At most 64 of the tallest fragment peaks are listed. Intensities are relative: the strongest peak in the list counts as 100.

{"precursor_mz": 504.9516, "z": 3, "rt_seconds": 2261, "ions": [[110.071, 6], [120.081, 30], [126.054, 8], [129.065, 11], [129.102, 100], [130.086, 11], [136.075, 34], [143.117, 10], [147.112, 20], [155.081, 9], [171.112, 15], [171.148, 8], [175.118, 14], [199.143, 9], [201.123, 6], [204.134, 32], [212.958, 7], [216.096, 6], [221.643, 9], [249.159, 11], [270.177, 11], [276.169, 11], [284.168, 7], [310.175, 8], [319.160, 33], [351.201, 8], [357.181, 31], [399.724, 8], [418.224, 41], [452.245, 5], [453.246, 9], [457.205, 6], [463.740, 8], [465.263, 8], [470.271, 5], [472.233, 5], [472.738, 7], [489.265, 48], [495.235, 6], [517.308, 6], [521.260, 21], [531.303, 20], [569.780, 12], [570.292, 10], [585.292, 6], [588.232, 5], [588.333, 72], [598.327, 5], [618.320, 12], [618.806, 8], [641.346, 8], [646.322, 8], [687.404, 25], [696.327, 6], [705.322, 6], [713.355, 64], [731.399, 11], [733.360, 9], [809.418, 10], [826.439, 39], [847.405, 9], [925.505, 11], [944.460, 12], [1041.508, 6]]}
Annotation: y1 +K = 147.112, y2 +G = 204.134, y3 +N[Deamidated] = 319.160, y4 +V = 418.224, y5 +A = 489.265, y6 +V = 588.333, y7 +V = 687.404, b2 +AG = 129.065, b6 = 598.327, b7 +D = 713.355, b7++ = 357.181, b8 +L = 826.439, b9 +V = 925.505, y1-H2O = 129.102, y1-NH3 = 130.086, y5-NH3 = 472.233, b7-NH3 = 696.327, b8-NH3 = 809.418, GL-CO internal = 143.117, GL internal = 171.112, VV-CO internal = 171.148, VV internal = 199.143, NNDL internal = 457.205, LKNN internal = 470.271
Suggested sequence: AGLKNNDLVVAVN[Deamidated]GK, almost certain, 99%
PTMs: deamidation on N13
Molecular formula: C65H113N19O22
Theoretical neutral mass: 1511.8308 Da
Share of listed intensity explained: 60%
Backbone bonds with an ion: 10 of 14
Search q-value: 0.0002
From protein: Na(+)/H(+) exchange regulatory cofactor NHE-RF3 (PDZK1, Q3T0X8)
Organism: Bos taurus
Precursor neutral mass: 1511.833 Da

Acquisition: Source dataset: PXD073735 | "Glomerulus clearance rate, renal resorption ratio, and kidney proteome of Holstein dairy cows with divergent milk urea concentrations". Origin (species): Bos taurus. Sample details: strain: German Holstein; material: kidney cortex and medulla; medium: total mixed ration, 15% crude protein. Digestion enzyme: trypsin. Mass spectrometer: Q Exactive HF.